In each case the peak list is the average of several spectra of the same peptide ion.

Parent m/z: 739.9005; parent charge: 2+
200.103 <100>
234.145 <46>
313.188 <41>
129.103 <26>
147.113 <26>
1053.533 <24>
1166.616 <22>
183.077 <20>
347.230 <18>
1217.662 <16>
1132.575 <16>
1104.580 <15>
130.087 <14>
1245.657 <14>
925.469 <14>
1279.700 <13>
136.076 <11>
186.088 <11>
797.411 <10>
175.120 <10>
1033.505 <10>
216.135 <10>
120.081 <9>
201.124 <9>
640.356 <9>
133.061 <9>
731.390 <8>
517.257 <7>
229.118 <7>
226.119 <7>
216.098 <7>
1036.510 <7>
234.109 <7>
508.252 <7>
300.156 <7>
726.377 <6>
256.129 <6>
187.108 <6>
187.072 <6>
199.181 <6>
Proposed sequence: AQIIQQAGNSVLSK plus a sodium ion in place of a proton (+21.982 Da), site not determined
Assignment confidence: 0.99
Could also be: -
Fragment ions: 183.077 [b(2)-NH3], 187.108 [int(SV)], 200.103 [b(2)], 201.124 [int(LS)], 256.129 [y(2)], 313.188 [b(3)], 640.356 [y(12)^2+], 726.377 [y(7)], 731.390 [p-NH3^2+], 797.411 [y(8)], 925.469 [y(9)], 1036.510 [y(10)-NH3], 1053.533 [y(10)], 1166.616 [y(11)], 1279.700 [y(12)]

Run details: The sample analysed here came from Escherichia coli. Fragmentation technique: HCD.